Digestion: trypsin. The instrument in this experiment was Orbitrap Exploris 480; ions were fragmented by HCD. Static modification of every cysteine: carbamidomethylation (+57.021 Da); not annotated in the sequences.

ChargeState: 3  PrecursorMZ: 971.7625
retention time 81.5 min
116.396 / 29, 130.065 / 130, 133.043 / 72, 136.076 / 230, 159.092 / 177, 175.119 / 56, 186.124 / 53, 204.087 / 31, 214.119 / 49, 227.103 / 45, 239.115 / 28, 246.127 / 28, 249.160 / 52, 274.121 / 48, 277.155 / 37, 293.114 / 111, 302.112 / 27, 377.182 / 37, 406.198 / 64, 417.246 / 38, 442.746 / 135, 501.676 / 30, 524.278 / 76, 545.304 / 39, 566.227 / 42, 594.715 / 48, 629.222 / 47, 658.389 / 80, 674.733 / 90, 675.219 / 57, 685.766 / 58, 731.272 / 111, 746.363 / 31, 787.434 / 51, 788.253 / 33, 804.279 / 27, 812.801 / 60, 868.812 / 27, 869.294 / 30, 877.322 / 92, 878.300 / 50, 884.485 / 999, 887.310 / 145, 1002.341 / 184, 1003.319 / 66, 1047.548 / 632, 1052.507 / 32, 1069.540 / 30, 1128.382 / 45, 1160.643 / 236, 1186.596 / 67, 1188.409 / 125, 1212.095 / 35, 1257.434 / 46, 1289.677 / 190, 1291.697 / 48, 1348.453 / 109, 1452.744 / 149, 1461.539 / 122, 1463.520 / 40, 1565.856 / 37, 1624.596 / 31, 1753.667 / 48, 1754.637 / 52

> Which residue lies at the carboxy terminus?
Arginine, i.e. R.

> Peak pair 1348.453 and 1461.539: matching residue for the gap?
The peaks are 113.086 apart, matching leucine or isoleucine (L/I) with residue mass 113.084.

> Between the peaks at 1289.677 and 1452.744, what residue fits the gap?
Here the gap is 163.067, a match for tyrosine (Y) with its residue mass of 163.063.

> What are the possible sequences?
THCDCNVDWCLYEIYPELQIER, secure

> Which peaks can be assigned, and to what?
133.043 -> imm C(cam), 136.076 -> imm Y, 159.092 -> imm W, 175.119 -> y1, 186.124 -> internal NV-28, 214.119 -> internal NV, 227.103 -> internal PE, 239.115 -> b2, 246.127 -> internal CL-28, 249.160 -> internal LY-28, 274.121 -> internal CL, 277.155 -> internal LY, 293.114 -> internal YE, 302.112 -> internal DW, 406.198 -> internal LYE, 417.246 -> y3, 442.746 -> y7^2, 501.676 -> b8^2, 524.278 -> y8^2, 545.304 -> y4, 566.227 -> internal CLYE, 594.715 -> b9^2, 658.389 -> y5, 674.733 -> b10^2, 731.272 -> b11^2, 787.434 -> y6, 788.253 -> b6, 812.801 -> b12^2, 868.812 -> b13-17^2, 877.322 -> b13^2, 884.485 -> y7, 887.310 -> b7, 1002.341 -> b8, 1047.548 -> y8, 1160.643 -> y9, 1289.677 -> y10, 1348.453 -> b10, 1452.744 -> y11, 1461.539 -> b11, 1624.596 -> b12

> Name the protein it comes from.
Amyloid beta A4 precursor protein-binding family B member 1-interacting protein (Apbb1ip, Q8R5A3), residues 214 to 235.

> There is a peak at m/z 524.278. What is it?
The identity of the m/z 524.278 peak is y8^2: the last 8 residues (YPELQIER), charge 2+.